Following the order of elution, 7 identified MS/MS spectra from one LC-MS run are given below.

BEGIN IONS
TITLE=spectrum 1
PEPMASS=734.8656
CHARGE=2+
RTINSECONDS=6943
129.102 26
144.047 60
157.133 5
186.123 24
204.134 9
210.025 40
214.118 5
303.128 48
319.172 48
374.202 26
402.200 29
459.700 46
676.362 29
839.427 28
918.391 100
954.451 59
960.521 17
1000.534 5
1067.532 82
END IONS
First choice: TSNVLDYGSNTLGK
Chance of being right: 0.90
Ions assigned: 129.102 (y1-H2O+), 186.123 (y2-H2O+), 204.134 (y2+), 214.118 (int NV), 303.128 (b3+), 374.202 (a4+), 402.200 (b4+), 676.362 (y7+), 839.427 (y8+), 954.451 (y9+), 1067.532 (y10+)

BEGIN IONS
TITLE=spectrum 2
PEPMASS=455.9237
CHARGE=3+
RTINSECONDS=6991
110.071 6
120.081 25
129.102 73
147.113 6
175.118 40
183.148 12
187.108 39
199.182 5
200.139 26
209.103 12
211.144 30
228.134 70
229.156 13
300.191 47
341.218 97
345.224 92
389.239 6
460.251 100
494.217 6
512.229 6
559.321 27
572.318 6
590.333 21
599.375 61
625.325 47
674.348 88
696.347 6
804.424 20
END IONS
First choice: AHMATLAAPLIEK
Chance of being right: 0.99
Ions assigned: 110.071 (immonium H), 129.102 (y1-H2O+), 147.113 (y1+), 209.103 (b2+), 300.191 (y5++), 389.239 (y3+), 494.217 (b5-H2O+), 512.229 (b5+), 599.375 (y5+), 696.347 (b7+)

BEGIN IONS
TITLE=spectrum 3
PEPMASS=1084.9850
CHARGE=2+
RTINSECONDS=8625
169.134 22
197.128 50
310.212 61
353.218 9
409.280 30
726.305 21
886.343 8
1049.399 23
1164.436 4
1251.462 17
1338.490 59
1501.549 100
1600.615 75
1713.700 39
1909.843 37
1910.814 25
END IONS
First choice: MKPVIVYSSDYC(cam)PYC(cam)MR
Chance of being right: 0.99
Ions assigned: 169.134 (int PV-CO), 197.128 (int PV), 310.212 (int PVI), 409.280 (int PVIV), 726.305 (y5+), 886.343 (y6+), 1049.399 (y7+), 1164.436 (y8+), 1251.462 (y9+), 1338.490 (y10+), 1501.549 (y11+), 1600.615 (y12+), 1713.700 (y13+), 1909.843 (y15+)

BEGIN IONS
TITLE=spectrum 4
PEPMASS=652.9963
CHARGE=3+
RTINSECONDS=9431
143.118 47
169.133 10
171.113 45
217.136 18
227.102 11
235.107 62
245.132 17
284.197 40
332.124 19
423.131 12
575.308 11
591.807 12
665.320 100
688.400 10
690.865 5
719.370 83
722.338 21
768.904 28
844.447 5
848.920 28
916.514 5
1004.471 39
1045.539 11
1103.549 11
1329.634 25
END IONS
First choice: AVLMVNPEVC(cam)TGHLNFR
Chance of being right: 0.90
Ions assigned: 143.118 (a2+), 171.113 (b2+), 217.136 (int LM-CO), 227.102 (int PE), 245.132 (int LM), 284.197 (b3+), 665.320 (y11++), 722.338 (y12++), 844.447 (y7+), 1004.471 (y8+), 1103.549 (y9+), 1329.634 (y11+)

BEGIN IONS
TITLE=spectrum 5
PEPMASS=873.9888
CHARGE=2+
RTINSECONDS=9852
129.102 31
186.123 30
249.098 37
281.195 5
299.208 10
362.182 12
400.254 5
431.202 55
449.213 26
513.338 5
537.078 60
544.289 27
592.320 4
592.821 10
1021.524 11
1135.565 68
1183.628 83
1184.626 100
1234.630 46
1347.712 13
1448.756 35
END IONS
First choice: GKITLVNNAVNMGFIR
Chance of being right: 0.90
Ions assigned: 186.123 (b2+), 281.195 (b3-H2O+), 299.208 (b3+), 400.254 (b4+), 513.338 (b5+), 1021.524 (y9+), 1135.565 (y10+), 1234.630 (y11+), 1347.712 (y12+), 1448.756 (y13+)

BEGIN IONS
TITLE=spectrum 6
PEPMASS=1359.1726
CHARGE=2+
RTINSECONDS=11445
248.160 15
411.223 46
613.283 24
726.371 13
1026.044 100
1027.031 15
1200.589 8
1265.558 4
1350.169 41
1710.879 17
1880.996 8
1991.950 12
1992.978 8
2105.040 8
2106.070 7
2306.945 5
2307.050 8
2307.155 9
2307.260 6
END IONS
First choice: STEFSDGLGLPRPQITYELSDYTK
Chance of being right: 0.90
Ions assigned: 248.160 (y2+), 411.223 (y3+), 613.283 (y5+), 726.371 (y6+), 1026.044 (y18++), 1200.589 (y21++), 1350.169 (prec-H2O++), 1710.879 (y14+), 1880.996 (y16+), 1991.950 (b18+), 2105.040 (b19+), 2307.155 (b21+)

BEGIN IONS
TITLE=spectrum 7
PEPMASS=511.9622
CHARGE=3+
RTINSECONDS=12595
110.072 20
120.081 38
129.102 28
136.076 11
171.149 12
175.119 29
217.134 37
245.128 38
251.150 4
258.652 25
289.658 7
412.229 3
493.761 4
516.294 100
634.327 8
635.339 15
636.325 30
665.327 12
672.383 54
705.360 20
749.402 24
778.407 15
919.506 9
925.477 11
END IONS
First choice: LHWAQLLGVPMIR
Chance of being right: 0.99
Ions assigned: 110.072 (immonium H), 175.119 (y1+), 251.150 (b2+), 258.652 (y4++), 516.294 (y4+), 636.325 (b5+), 672.383 (y6+), 749.402 (b6+), 919.506 (b8+)

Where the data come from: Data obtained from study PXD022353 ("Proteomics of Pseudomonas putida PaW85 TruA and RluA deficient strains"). The analysed material came from Pseudomonas putida KT2440. Recorded for this sample: strain: PaW85 (KT2440 isogenic); material: whole cells; genotype: rluA deletion; medium: M9 glucose + casamino acids; time: mid-log phase. enzyme=trypsin. Spectra were acquired on LTQ Orbitrap XL.